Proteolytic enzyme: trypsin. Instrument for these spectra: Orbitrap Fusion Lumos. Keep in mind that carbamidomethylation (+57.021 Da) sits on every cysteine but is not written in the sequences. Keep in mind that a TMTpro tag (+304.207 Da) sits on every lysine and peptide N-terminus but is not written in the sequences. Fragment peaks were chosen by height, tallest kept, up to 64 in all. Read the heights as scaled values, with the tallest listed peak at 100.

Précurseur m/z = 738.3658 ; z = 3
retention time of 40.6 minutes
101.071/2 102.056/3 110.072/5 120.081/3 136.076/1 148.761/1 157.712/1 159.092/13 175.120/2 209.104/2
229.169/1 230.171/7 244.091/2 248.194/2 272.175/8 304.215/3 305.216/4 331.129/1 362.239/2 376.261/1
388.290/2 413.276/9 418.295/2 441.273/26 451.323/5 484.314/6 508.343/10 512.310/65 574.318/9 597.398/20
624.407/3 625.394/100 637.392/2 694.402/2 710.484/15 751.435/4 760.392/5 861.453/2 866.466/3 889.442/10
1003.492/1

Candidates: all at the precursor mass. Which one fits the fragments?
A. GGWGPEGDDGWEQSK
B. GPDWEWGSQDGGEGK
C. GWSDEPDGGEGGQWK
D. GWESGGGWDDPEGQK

It's B: GPDWEWGSQDGGEGK.

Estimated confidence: 99%
Peaks accounted for:
101.071,immonium Q
102.056,immonium E
159.092,immonium W
305.216,whole tag
331.129,internal SQD
362.239,b1
441.273,b2-H2O
451.323,y1
508.343,y2
574.318,b3
637.392,y3
694.402,y4
751.435,y5
760.392,b4
861.453,a5
866.466,y6
889.442,b5